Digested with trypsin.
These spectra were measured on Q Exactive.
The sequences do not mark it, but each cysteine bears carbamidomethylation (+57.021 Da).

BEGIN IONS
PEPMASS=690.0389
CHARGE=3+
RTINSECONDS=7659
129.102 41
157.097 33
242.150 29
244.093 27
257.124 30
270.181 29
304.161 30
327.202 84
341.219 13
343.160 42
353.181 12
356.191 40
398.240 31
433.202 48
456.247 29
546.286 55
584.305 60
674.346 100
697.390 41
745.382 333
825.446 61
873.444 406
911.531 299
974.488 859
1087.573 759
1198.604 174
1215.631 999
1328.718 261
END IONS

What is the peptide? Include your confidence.
(carb)-IIGAVDQIQLTQAQLEER
How sure: very likely, 85%

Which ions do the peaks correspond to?
1215.631 -> y10, 974.488 -> y8, 1087.573 -> y9, 873.444 -> y7, 745.382 -> y6, 1328.718 -> y11, 1198.604 -> y10-17, 674.346 -> y5, 327.202 -> b3, 546.286 -> y4, 433.202 -> y3, 343.160 -> int VDQ, 129.102 -> a1, 157.097 -> b1, 398.240 -> b4, 304.161 -> y2, 270.181 -> b2, 456.247 -> int VDQI, 242.150 -> int QI, 244.093 -> int DQ, 341.219 -> int IGAV

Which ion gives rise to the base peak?
The annotation at m/z 1215.631 is y10, which stands for the last 10 residues (QLTQAQLEER), charge 1+.

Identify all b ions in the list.
b1, b2, b3 and b4.

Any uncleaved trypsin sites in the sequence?
No missed sites.